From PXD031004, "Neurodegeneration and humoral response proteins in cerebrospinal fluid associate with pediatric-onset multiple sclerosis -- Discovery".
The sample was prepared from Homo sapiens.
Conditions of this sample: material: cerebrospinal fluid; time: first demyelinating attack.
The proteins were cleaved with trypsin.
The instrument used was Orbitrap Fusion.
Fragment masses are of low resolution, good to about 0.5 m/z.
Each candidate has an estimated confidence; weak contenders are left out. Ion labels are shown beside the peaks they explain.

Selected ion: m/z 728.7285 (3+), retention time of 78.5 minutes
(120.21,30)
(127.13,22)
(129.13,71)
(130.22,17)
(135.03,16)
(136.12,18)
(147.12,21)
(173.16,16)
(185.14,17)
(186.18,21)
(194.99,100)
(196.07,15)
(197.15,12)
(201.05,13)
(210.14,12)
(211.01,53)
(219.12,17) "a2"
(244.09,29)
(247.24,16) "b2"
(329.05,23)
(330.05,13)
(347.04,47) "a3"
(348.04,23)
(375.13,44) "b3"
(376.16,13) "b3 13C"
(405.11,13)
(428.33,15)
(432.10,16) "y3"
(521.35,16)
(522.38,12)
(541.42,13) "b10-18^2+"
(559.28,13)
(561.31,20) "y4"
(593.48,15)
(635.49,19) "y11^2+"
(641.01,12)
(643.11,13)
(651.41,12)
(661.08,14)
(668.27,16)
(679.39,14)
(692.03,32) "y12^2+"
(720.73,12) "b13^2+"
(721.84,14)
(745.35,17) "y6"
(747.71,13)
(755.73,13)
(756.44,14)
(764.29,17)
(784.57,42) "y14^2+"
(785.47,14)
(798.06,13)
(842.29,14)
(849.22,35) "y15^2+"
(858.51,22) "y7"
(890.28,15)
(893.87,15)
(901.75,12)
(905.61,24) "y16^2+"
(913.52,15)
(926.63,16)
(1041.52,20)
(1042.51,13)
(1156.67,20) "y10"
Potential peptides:
1. MDQLEGQLLAQVLALEKER - very strong
Mods: none | Monoisotopic mass: 2183.1620 Da | Precursor error: +0.8 ppm | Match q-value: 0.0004 | Taxon: Homo sapiens